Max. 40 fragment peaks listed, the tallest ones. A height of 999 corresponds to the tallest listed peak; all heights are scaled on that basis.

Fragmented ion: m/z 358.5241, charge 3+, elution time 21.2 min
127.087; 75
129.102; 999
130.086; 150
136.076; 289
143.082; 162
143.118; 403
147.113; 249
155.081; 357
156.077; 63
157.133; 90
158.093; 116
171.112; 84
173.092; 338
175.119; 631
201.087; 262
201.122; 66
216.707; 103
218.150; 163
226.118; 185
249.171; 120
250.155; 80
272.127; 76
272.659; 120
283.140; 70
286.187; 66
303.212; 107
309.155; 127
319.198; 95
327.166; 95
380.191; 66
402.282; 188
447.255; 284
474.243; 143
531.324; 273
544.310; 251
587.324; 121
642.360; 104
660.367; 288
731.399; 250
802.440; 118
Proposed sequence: AAEAAEEVKR
Probability: 0.99
Other candidates: none
Modifications: none
Calculated mass: 1072.5513 Da
Bond coverage: 8 of 9
Order not shown by the fragments: none
Ion assignments:
127.087; 75 n/a
129.102; 999 n/a
130.086; 150 n/a
136.076; 289 n/a
143.082; 162 b2
143.118; 403 n/a
147.113; 249 n/a
155.081; 357 n/a
156.077; 63 n/a
157.133; 90 n/a
158.093; 116 y1-17
171.112; 84 n/a
173.092; 338 n/a
175.119; 631 y1
201.087; 262 n/a
201.122; 66 n/a
216.707; 103 n/a
218.150; 163 n/a
226.118; 185 n/a
249.171; 120 n/a
250.155; 80 n/a
272.127; 76 b3
272.659; 120 n/a
283.140; 70 n/a
286.187; 66 y2-17
303.212; 107 y2
309.155; 127 n/a
319.198; 95 n/a
327.166; 95 n/a
380.191; 66 n/a
402.282; 188 y3
447.255; 284 n/a
474.243; 143 n/a
531.324; 273 y4
544.310; 251 n/a
587.324; 121 n/a
642.360; 104 y5-18
660.367; 288 y5
731.399; 250 y6
802.440; 118 y7

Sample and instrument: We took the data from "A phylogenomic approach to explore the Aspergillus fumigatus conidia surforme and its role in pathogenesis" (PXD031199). Recorded for this sample: material: conidial surface peptides (trypsin shaving); medium: potato dextrose agar. The peptides result from digestion with trypsin. Note that the instrument was Q Exactive HF.